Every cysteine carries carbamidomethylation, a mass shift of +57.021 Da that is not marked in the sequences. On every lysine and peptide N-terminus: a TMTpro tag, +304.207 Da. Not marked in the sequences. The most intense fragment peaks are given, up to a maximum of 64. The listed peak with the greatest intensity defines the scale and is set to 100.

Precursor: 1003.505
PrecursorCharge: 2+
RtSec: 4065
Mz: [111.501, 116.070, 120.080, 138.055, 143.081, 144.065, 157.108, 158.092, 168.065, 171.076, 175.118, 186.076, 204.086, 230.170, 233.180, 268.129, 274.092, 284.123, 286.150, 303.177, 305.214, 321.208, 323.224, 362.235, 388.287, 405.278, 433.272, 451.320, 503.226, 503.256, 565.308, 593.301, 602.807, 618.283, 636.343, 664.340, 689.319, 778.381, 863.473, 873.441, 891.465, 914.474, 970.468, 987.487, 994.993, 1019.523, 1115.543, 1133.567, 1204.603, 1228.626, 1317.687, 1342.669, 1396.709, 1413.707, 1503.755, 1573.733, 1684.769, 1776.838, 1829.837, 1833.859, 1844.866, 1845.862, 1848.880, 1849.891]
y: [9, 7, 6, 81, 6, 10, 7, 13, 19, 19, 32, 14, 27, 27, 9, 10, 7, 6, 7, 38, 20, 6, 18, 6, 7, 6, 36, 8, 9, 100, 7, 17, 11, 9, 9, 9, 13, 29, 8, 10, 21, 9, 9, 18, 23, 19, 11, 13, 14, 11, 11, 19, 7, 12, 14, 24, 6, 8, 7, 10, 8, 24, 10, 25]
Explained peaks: 175.118 = y(1); 303.177 = y(2); 503.256 = y(4); 618.283 = y(5); 689.319 = y(6); 873.441 = y(8); 987.487 = y(9); 1115.543 = y(10); 1228.626 = y(11); 1342.669 = y(12); 1413.707 = y(13); 1573.733 = y(14); 433.272 = b(1); 593.301 = b(2); 664.340 = b(3); 778.381 = b(4); 891.465 = b(5); 1019.523 = b(6); 1133.567 = b(7); 1204.603 = b(8); 1317.687 = b(9); 1503.755 = b(11); 157.108 = y(1)-H2O; 158.092 = y(1)-NH3; 286.150 = y(2)-NH3; 405.278 = a(1); 565.308 = a(2); 636.343 = a(3); 863.473 = a(5); 994.993 = parent-NH3++; 305.214 = intact tag
Best hit: QCANLQNAIADAEQR - 0.99
Formula: C75[13C]7H137N25[15N]2O29S; Intensity explained: 56%; Bond coverage: 13 of 14; Protein match: Keratin, type II cytoskeletal 5 (KRT5, P13647); Protein positions: 406-420; Precursor neutral mass: 2004.995 Da

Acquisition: The sample was taken from Homo sapiens. Peptides were produced with trypsin as the protease. MS2 spectra: HCD, acquired on Orbitrap Exploris 480.